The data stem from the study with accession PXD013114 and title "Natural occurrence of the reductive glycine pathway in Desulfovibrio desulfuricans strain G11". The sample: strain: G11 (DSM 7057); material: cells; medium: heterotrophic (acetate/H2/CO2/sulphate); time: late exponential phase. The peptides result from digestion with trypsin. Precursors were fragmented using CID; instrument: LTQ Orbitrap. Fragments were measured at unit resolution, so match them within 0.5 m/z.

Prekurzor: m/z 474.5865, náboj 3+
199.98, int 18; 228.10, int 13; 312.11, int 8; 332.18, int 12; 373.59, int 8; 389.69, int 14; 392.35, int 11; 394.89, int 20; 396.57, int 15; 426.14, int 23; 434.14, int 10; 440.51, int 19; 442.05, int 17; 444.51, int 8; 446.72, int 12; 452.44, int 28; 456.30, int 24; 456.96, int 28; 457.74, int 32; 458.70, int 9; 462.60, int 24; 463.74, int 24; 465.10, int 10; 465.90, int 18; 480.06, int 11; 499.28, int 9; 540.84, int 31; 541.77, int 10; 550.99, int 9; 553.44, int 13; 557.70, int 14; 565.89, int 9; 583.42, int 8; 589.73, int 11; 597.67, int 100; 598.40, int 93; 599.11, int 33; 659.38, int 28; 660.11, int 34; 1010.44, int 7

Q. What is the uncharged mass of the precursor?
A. 1420.738 Da. Working: subtract the proton mass 1.00728 from the m/z, then multiply by 3.

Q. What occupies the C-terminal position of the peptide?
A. R, arginine.

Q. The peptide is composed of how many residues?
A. Number of residues: 12.

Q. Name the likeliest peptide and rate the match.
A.
  NLNAEDVLLQHR (confidence 0.99)

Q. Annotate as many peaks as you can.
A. y10²⁺ at 597.67 | y9²⁺ at 540.84 | y3 at 440.51 | y4 at 553.44 | b2 at 228.10 | y2 at 312.11